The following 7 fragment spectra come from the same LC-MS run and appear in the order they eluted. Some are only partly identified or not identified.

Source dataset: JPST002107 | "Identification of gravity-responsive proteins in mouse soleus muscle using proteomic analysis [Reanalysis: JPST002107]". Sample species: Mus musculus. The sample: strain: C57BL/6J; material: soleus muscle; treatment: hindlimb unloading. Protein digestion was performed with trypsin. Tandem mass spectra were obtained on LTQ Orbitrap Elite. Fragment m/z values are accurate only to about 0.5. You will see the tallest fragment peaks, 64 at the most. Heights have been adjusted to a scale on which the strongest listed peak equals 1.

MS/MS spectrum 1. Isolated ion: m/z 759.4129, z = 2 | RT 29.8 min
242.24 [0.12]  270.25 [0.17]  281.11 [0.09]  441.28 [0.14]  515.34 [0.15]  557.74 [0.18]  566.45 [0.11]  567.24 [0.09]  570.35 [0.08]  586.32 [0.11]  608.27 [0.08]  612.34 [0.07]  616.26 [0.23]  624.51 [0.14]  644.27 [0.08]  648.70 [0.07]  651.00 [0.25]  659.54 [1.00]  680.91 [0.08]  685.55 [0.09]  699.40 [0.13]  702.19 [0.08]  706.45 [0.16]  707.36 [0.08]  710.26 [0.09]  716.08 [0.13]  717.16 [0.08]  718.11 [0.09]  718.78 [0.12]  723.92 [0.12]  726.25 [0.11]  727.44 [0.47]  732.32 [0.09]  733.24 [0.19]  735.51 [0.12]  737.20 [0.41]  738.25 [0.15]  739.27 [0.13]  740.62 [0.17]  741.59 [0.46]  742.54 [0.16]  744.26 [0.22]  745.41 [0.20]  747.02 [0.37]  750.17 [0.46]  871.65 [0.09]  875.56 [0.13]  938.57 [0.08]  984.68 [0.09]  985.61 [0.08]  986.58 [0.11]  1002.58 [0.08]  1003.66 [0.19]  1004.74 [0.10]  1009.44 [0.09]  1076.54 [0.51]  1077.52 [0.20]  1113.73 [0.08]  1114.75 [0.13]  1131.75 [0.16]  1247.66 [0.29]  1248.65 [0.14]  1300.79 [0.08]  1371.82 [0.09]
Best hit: SISVQQEK(cam)ETIAK
Probability: 30%
Next best: SISVQQE(cam)KETIAK (20%); SISVQQEKE(cam)TIAK (20%)
Ions assigned (first sequence):
242.24 [0.12][n/a]  270.25 [0.17][b3-H2O]  281.11 [0.09][n/a]  441.28 [0.14][n/a]  515.34 [0.15][b5]  557.74 [0.18][n/a]  566.45 [0.11][y9++]  567.24 [0.09][n/a]  570.35 [0.08][n/a]  586.32 [0.11][n/a]  608.27 [0.08][n/a]  612.34 [0.07][n/a]  616.26 [0.23][y10++]  624.51 [0.14][n/a]  644.27 [0.08][n/a]  648.70 [0.07][n/a]  651.00 [0.25][n/a]  659.54 [1.00][y11++]  680.91 [0.08][n/a]  685.55 [0.09][n/a]  699.40 [0.13][n/a]  702.19 [0.08][n/a]  706.45 [0.16][n/a]  707.36 [0.08][n/a]  710.26 [0.09][n/a]  716.08 [0.13][y12++]  717.16 [0.08][n/a]  718.11 [0.09][n/a]  718.78 [0.12][n/a]  723.92 [0.12][n/a]  726.25 [0.11][n/a]  727.44 [0.47][n/a]  732.32 [0.09][n/a]  733.24 [0.19][n/a]  735.51 [0.12][n/a]  737.20 [0.41][n/a]  738.25 [0.15][n/a]  739.27 [0.13][n/a]  740.62 [0.17][n/a]  741.59 [0.46][n/a]  742.54 [0.16][n/a]  744.26 [0.22][n/a]  745.41 [0.20][n/a]  747.02 [0.37][n/a]  750.17 [0.46][precursor-H2O++]  871.65 [0.09][n/a]  875.56 [0.13][y7]  938.57 [0.08][n/a]  984.68 [0.09][n/a]  985.61 [0.08][n/a]  986.58 [0.11][y8-NH3]  1002.58 [0.08][n/a]  1003.66 [0.19][y8]  1004.74 [0.10][y8 M+1]  1009.44 [0.09][n/a]  1076.54 [0.51][n/a]  1077.52 [0.20][n/a]  1113.73 [0.08][y9-H2O]  1114.75 [0.13][y9-NH3]  1131.75 [0.16][y9]  1247.66 [0.29][n/a]  1248.65 [0.14][n/a]  1300.79 [0.08][b11]  1371.82 [0.09][b12]

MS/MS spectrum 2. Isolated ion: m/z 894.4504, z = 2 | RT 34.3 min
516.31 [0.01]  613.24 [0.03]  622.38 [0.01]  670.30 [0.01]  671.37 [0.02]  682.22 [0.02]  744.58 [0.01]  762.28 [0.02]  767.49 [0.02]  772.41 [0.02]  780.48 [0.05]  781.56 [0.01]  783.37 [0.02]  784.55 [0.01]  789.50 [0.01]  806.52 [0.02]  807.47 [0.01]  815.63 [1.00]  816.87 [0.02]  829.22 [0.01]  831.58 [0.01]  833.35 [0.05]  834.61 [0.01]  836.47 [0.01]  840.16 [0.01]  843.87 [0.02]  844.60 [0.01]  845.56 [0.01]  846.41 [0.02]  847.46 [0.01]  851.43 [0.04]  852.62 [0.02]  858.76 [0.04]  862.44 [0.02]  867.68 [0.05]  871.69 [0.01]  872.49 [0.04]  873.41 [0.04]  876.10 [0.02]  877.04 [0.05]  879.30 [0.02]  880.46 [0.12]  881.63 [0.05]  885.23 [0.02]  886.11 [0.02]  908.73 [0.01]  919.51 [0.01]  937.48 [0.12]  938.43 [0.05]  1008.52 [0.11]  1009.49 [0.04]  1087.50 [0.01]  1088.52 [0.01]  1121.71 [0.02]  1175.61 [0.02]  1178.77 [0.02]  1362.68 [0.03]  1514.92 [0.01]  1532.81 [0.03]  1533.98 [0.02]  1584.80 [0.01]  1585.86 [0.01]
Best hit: TGPP(ox)GPSGIAGPP(ox)GPP(ox)GAAGK
Probability: 70%
Ions assigned:
516.31 [0.01][n/a]  613.24 [0.03][y7]  622.38 [0.01][n/a]  670.30 [0.01][n/a]  671.37 [0.02][n/a]  682.22 [0.02][n/a]  744.58 [0.01][n/a]  762.28 [0.02][b9-H2O]  767.49 [0.02][n/a]  772.41 [0.02][n/a]  780.48 [0.05][b9]  781.56 [0.01][b9 M+1]  783.37 [0.02][y9]  784.55 [0.01][n/a]  789.50 [0.01][n/a]  806.52 [0.02][n/a]  807.47 [0.01][n/a]  815.63 [1.00][y19++]  816.87 [0.02][n/a]  829.22 [0.01][n/a]  831.58 [0.01][n/a]  833.35 [0.05][b10-H2O]  834.61 [0.01][n/a]  836.47 [0.01][n/a]  840.16 [0.01][n/a]  843.87 [0.02][y20++]  844.60 [0.01][n/a]  845.56 [0.01][n/a]  846.41 [0.02][n/a]  847.46 [0.01][n/a]  851.43 [0.04][b10]  852.62 [0.02][b10 M+1]  858.76 [0.04][n/a]  862.44 [0.02][y10-H2O]  867.68 [0.05][n/a]  871.69 [0.01][n/a]  872.49 [0.04][n/a]  873.41 [0.04][n/a]  876.10 [0.02][n/a]  877.04 [0.05][n/a]  879.30 [0.02][n/a]  880.46 [0.12][y10]  881.63 [0.05][y10 M+1]  885.23 [0.02][n/a]  886.11 [0.02][n/a]  908.73 [0.01][n/a]  919.51 [0.01][n/a]  937.48 [0.12][y11]  938.43 [0.05][y11 M+1]  1008.52 [0.11][y12]  1009.49 [0.04][y12 M+1]  1087.50 [0.01][n/a]  1088.52 [0.01][n/a]  1121.71 [0.02][n/a]  1175.61 [0.02][b14]  1178.77 [0.02][n/a]  1362.68 [0.03][y16]  1514.92 [0.01][n/a]  1532.81 [0.03][y18]  1533.98 [0.02][y18 M+1]  1584.80 [0.01][n/a]  1585.86 [0.01][n/a]

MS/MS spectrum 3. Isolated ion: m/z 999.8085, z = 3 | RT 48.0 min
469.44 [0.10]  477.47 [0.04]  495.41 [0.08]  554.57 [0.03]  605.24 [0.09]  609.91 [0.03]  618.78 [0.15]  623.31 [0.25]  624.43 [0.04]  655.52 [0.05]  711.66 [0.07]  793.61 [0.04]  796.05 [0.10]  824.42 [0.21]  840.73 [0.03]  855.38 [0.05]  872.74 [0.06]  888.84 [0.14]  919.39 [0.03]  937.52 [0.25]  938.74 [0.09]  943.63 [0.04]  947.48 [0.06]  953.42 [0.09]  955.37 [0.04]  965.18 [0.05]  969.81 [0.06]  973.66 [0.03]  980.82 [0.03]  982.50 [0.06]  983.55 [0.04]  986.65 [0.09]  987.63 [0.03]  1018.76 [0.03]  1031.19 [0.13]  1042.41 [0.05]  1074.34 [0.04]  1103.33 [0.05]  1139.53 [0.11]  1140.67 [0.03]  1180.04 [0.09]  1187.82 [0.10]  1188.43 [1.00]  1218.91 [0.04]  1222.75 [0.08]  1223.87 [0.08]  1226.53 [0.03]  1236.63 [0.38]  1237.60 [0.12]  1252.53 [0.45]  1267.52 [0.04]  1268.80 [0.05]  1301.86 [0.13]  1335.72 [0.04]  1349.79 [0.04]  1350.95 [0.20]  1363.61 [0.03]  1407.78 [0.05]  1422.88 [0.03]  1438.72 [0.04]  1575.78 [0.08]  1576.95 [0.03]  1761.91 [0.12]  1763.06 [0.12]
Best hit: GPP(ox)GAVGAP(ox)GPQGFQGPAGEP(ox)GEPGQTGPAGPR
Probability: 30%
Ions assigned:
469.44 [0.10][y10++]  477.47 [0.04][n/a]  495.41 [0.08][b6]  554.57 [0.03][n/a]  605.24 [0.09][n/a]  609.91 [0.03][n/a]  618.78 [0.15][y13++]  623.31 [0.25][b8]  624.43 [0.04][b8 M+1]  655.52 [0.05][y7]  711.66 [0.07][n/a]  793.61 [0.04][n/a]  796.05 [0.10][y17++]  824.42 [0.21][y18++]  840.73 [0.03][n/a]  855.38 [0.05][n/a]  872.74 [0.06][n/a]  888.84 [0.14][y19++]  919.39 [0.03][n/a]  937.52 [0.25][y10]  938.74 [0.09][n/a]  943.63 [0.04][n/a]  947.48 [0.06][n/a]  953.42 [0.09][n/a]  955.37 [0.04][n/a]  965.18 [0.05][n/a]  969.81 [0.06][n/a]  973.66 [0.03][n/a]  980.82 [0.03][n/a]  982.50 [0.06][n/a]  983.55 [0.04][n/a]  986.65 [0.09][n/a]  987.63 [0.03][n/a]  1018.76 [0.03][n/a]  1031.19 [0.13][b23++]  1042.41 [0.05][n/a]  1074.34 [0.04][n/a]  1103.33 [0.05][y23++]  1139.53 [0.11][n/a]  1140.67 [0.03][n/a]  1180.04 [0.09][n/a]  1187.82 [0.10][n/a]  1188.43 [1.00][y25++]  1218.91 [0.04][n/a]  1222.75 [0.08][b27++ or b14]  1223.87 [0.08][n/a]  1226.53 [0.03][n/a]  1236.63 [0.38][y13]  1237.60 [0.12][y13 M+1]  1252.53 [0.45][y27++]  1267.52 [0.04][n/a]  1268.80 [0.05][n/a]  1301.86 [0.13][y28++]  1335.72 [0.04][n/a]  1349.79 [0.04][n/a]  1350.95 [0.20][n/a]  1363.61 [0.03][b31++]  1407.78 [0.05][b16]  1422.88 [0.03][n/a]  1438.72 [0.04][n/a]  1575.78 [0.08][b18]  1576.95 [0.03][b18 M+1]  1761.91 [0.12][b20]  1763.06 [0.12][b20 M+1]

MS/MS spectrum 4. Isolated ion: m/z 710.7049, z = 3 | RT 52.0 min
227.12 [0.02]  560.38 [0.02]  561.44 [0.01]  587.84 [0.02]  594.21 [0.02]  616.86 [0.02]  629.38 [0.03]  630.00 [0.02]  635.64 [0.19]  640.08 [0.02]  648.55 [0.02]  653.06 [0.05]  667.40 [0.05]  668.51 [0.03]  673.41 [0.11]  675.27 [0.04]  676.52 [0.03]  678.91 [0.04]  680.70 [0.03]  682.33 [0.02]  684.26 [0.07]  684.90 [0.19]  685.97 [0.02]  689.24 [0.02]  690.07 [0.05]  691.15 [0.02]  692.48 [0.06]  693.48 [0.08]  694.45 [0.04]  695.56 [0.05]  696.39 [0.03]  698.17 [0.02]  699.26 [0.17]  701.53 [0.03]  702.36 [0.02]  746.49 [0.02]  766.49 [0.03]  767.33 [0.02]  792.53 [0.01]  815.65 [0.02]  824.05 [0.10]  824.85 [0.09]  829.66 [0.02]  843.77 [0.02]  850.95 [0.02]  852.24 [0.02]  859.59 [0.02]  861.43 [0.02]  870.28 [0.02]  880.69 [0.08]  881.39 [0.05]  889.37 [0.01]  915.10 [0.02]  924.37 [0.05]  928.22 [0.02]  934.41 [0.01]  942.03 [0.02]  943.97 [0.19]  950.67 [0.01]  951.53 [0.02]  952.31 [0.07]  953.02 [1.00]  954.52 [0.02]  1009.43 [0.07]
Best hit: LLGSIDIDHTQYKFGH(cam)TK
Probability: 20%
Next best: LLGSIDIDHTQYK(cam)FGHTK (10%); LLGSIDIDH(cam)TQYKFGHTK (5%)
Ions assigned (first sequence):
227.12 [0.02][b2]  560.38 [0.02][n/a]  561.44 [0.01][n/a]  587.84 [0.02][n/a]  594.21 [0.02][n/a]  616.86 [0.02][n/a]  629.38 [0.03][n/a]  630.00 [0.02][n/a]  635.64 [0.19][y16+++]  640.08 [0.02][n/a]  648.55 [0.02][n/a]  653.06 [0.05][n/a]  667.40 [0.05][n/a]  668.51 [0.03][n/a]  673.41 [0.11][y17+++]  675.27 [0.04][n/a]  676.52 [0.03][n/a]  678.91 [0.04][b12++]  680.70 [0.03][n/a]  682.33 [0.02][n/a]  684.26 [0.07][n/a]  684.90 [0.19][n/a]  685.97 [0.02][n/a]  689.24 [0.02][n/a]  690.07 [0.05][n/a]  691.15 [0.02][n/a]  692.48 [0.06][n/a]  693.48 [0.08][n/a]  694.45 [0.04][n/a]  695.56 [0.05][n/a]  696.39 [0.03][n/a]  698.17 [0.02][n/a]  699.26 [0.17][n/a]  701.53 [0.03][n/a]  702.36 [0.02][n/a]  746.49 [0.02][n/a]  766.49 [0.03][y12++]  767.33 [0.02][n/a]  792.53 [0.01][n/a]  815.65 [0.02][n/a]  824.05 [0.10][y13++]  824.85 [0.09][n/a]  829.66 [0.02][n/a]  843.77 [0.02][n/a]  850.95 [0.02][n/a]  852.24 [0.02][n/a]  859.59 [0.02][n/a]  861.43 [0.02][n/a]  870.28 [0.02][n/a]  880.69 [0.08][y14++]  881.39 [0.05][n/a]  889.37 [0.01][n/a]  915.10 [0.02][n/a]  924.37 [0.05][n/a]  928.22 [0.02][n/a]  934.41 [0.01][n/a]  942.03 [0.02][n/a]  943.97 [0.19][n/a]  950.67 [0.01][n/a]  951.53 [0.02][n/a]  952.31 [0.07][n/a]  953.02 [1.00][n/a]  954.52 [0.02][n/a]  1009.43 [0.07][n/a]

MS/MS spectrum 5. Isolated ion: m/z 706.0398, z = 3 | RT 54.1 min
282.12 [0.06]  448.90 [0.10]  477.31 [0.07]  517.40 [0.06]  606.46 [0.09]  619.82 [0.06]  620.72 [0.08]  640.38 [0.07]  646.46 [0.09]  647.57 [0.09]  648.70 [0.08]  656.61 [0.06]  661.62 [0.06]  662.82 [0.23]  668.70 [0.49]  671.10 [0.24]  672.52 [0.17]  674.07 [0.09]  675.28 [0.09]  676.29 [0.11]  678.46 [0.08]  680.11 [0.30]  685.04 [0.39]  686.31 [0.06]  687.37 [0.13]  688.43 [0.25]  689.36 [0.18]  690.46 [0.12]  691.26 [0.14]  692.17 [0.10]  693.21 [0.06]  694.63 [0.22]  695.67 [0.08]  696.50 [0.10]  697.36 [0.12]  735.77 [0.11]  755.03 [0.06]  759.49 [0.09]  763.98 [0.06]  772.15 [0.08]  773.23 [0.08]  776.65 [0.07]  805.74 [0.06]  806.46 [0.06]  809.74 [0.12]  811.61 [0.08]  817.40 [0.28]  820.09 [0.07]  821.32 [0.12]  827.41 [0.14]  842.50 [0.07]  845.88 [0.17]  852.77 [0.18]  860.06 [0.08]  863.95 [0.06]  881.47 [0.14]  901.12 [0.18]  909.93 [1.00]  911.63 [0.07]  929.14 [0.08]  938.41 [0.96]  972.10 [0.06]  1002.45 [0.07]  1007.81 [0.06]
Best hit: IK(cam)NAYEESLDHLETLKR
Probability: 40%
Next best: (cam)-IKNAYEESLDHLETLKR (15%); IKNAYE(cam)ESLDHLETLKR (10%)
Ions assigned (first sequence):
282.12 [0.06][b2-NH3]  448.90 [0.10][y7++]  477.31 [0.07][n/a]  517.40 [0.06][y4]  606.46 [0.09][y10++]  619.82 [0.06][n/a]  620.72 [0.08][n/a]  640.38 [0.07][n/a]  646.46 [0.09][y5]  647.57 [0.09][n/a]  648.70 [0.08][n/a]  656.61 [0.06][n/a]  661.62 [0.06][n/a]  662.82 [0.23][n/a]  668.70 [0.49][y16+++]  671.10 [0.24][y11++]  672.52 [0.17][n/a]  674.07 [0.09][n/a]  675.28 [0.09][n/a]  676.29 [0.11][n/a]  678.46 [0.08][n/a]  680.11 [0.30][n/a]  685.04 [0.39][n/a]  686.31 [0.06][n/a]  687.37 [0.13][n/a]  688.43 [0.25][n/a]  689.36 [0.18][n/a]  690.46 [0.12][n/a]  691.26 [0.14][n/a]  692.17 [0.10][n/a]  693.21 [0.06][n/a]  694.63 [0.22][n/a]  695.67 [0.08][n/a]  696.50 [0.10][n/a]  697.36 [0.12][n/a]  735.77 [0.11][b12++ or y12++]  755.03 [0.06][n/a]  759.49 [0.09][y6]  763.98 [0.06][n/a]  772.15 [0.08][n/a]  773.23 [0.08][n/a]  776.65 [0.07][n/a]  805.74 [0.06][n/a]  806.46 [0.06][n/a]  809.74 [0.12][n/a]  811.61 [0.08][n/a]  817.40 [0.28][y13++]  820.09 [0.07][n/a]  821.32 [0.12][n/a]  827.41 [0.14][n/a]  842.50 [0.07][n/a]  845.88 [0.17][n/a]  852.77 [0.18][y14++]  860.06 [0.08][n/a]  863.95 [0.06][n/a]  881.47 [0.14][n/a]  901.12 [0.18][n/a]  909.93 [1.00][y15++]  911.63 [0.07][n/a]  929.14 [0.08][n/a]  938.41 [0.96][n/a]  972.10 [0.06][n/a]  1002.45 [0.07][n/a]  1007.81 [0.06][n/a]

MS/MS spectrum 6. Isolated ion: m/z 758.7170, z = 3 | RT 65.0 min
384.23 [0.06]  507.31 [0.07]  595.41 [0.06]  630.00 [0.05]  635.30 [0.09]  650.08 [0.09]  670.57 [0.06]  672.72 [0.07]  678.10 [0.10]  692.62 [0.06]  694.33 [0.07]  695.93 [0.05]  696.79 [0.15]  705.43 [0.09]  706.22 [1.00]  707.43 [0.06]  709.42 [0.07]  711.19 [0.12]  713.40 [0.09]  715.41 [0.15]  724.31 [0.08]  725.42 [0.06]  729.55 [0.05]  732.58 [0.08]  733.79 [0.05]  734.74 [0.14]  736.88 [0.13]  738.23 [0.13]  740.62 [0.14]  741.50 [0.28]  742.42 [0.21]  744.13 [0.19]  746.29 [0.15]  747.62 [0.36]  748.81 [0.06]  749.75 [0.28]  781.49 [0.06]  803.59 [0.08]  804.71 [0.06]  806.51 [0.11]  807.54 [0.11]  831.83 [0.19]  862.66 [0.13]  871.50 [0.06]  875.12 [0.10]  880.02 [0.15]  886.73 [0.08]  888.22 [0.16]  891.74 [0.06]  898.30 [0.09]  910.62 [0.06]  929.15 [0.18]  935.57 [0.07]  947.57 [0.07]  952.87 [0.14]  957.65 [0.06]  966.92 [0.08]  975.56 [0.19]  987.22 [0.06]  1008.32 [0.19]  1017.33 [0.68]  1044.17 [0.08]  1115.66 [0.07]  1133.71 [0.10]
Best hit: LQEEIQLREEAENN(deam)LAAFR
Probability: 70%
Next best: LQEEIQLREEAEN(deam)NLAAFR (20%)
Ions assigned (first sequence):
384.23 [0.06][n/a]  507.31 [0.07][n/a]  595.41 [0.06][b5-H2O]  630.00 [0.05][n/a]  635.30 [0.09][b10++ or y16+++]  650.08 [0.09][n/a]  670.57 [0.06][b11++]  672.72 [0.07][n/a]  678.10 [0.10][n/a]  692.62 [0.06][n/a]  694.33 [0.07][n/a]  695.93 [0.05][n/a]  696.79 [0.15][n/a]  705.43 [0.09][n/a]  706.22 [1.00][n/a]  707.43 [0.06][n/a]  709.42 [0.07][n/a]  711.19 [0.12][y12++]  713.40 [0.09][a6]  715.41 [0.15][n/a]  724.31 [0.08][b6-NH3]  725.42 [0.06][n/a]  729.55 [0.05][n/a]  732.58 [0.08][n/a]  733.79 [0.05][n/a]  734.74 [0.14][b12++]  736.88 [0.13][n/a]  738.23 [0.13][n/a]  740.62 [0.14][n/a]  741.50 [0.28][b6]  742.42 [0.21][n/a]  744.13 [0.19][n/a]  746.29 [0.15][n/a]  747.62 [0.36][n/a]  748.81 [0.06][n/a]  749.75 [0.28][n/a]  781.49 [0.06][n/a]  803.59 [0.08][n/a]  804.71 [0.06][n/a]  806.51 [0.11][y7]  807.54 [0.11][n/a]  831.83 [0.19][y14++]  862.66 [0.13][n/a]  871.50 [0.06][n/a]  875.12 [0.10][n/a]  880.02 [0.15][n/a]  886.73 [0.08][n/a]  888.22 [0.16][y15++]  891.74 [0.06][n/a]  898.30 [0.09][n/a]  910.62 [0.06][n/a]  929.15 [0.18][n/a]  935.57 [0.07][y8]  947.57 [0.07][n/a]  952.87 [0.14][y16++]  957.65 [0.06][n/a]  966.92 [0.08][n/a]  975.56 [0.19][n/a]  987.22 [0.06][n/a]  1008.32 [0.19][n/a]  1017.33 [0.68][y17++]  1044.17 [0.08][n/a]  1115.66 [0.07][n/a]  1133.71 [0.10][n/a]

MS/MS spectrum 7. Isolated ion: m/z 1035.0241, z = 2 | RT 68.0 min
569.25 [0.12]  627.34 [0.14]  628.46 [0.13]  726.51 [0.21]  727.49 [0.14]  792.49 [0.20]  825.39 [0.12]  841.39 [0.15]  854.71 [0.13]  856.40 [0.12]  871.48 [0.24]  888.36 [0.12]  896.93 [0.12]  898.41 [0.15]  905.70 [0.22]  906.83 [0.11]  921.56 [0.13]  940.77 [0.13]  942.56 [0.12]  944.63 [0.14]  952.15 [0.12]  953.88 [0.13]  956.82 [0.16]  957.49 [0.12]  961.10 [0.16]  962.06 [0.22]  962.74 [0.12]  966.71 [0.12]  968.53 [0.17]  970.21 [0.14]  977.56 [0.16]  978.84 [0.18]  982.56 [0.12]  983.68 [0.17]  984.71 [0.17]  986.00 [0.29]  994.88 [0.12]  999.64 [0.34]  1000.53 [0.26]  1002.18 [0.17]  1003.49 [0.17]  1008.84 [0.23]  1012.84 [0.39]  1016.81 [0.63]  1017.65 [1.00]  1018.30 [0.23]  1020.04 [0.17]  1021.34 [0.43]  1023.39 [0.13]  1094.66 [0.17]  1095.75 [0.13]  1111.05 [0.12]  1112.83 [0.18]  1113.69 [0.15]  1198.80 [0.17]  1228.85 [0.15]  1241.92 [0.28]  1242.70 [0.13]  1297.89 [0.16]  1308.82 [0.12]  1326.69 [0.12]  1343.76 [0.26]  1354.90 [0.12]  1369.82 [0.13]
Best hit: VKLEQQVDDLEGSLEQE(-h2o)K
Probability: 40%
Next best: VKLEQQVDDLEGSLE(-h2o)QEK (25%); VKLEQQVDDLEGS(-h2o)LEQEK (15%)
Ions assigned (first sequence):
569.25 [0.12][n/a]  627.34 [0.14][n/a]  628.46 [0.13][n/a]  726.51 [0.21][b6]  727.49 [0.14][n/a]  792.49 [0.20][n/a]  825.39 [0.12][b7]  841.39 [0.15][n/a]  854.71 [0.13][n/a]  856.40 [0.12][n/a]  871.48 [0.24][n/a]  888.36 [0.12][n/a]  896.93 [0.12][n/a]  898.41 [0.15][n/a]  905.70 [0.22][n/a]  906.83 [0.11][n/a]  921.56 [0.13][y16++]  940.77 [0.13][n/a]  942.56 [0.12][n/a]  944.63 [0.14][n/a]  952.15 [0.12][n/a]  953.88 [0.13][n/a]  956.82 [0.16][n/a]  957.49 [0.12][n/a]  961.10 [0.16][n/a]  962.06 [0.22][n/a]  962.74 [0.12][n/a]  966.71 [0.12][n/a]  968.53 [0.17][n/a]  970.21 [0.14][n/a]  977.56 [0.16][n/a]  978.84 [0.18][n/a]  982.56 [0.12][n/a]  983.68 [0.17][n/a]  984.71 [0.17][n/a]  986.00 [0.29][n/a]  994.88 [0.12][n/a]  999.64 [0.34][n/a]  1000.53 [0.26][n/a]  1002.18 [0.17][n/a]  1003.49 [0.17][n/a]  1008.84 [0.23][n/a]  1012.84 [0.39][n/a]  1016.81 [0.63][n/a]  1017.65 [1.00][n/a]  1018.30 [0.23][n/a]  1020.04 [0.17][n/a]  1021.34 [0.43][n/a]  1023.39 [0.13][n/a]  1094.66 [0.17][n/a]  1095.75 [0.13][n/a]  1111.05 [0.12][n/a]  1112.83 [0.18][n/a]  1113.69 [0.15][n/a]  1198.80 [0.17][n/a]  1228.85 [0.15][n/a]  1241.92 [0.28][n/a]  1242.70 [0.13][n/a]  1297.89 [0.16][n/a]  1308.82 [0.12][n/a]  1326.69 [0.12][n/a]  1343.76 [0.26][y12]  1354.90 [0.12][n/a]  1369.82 [0.13][n/a]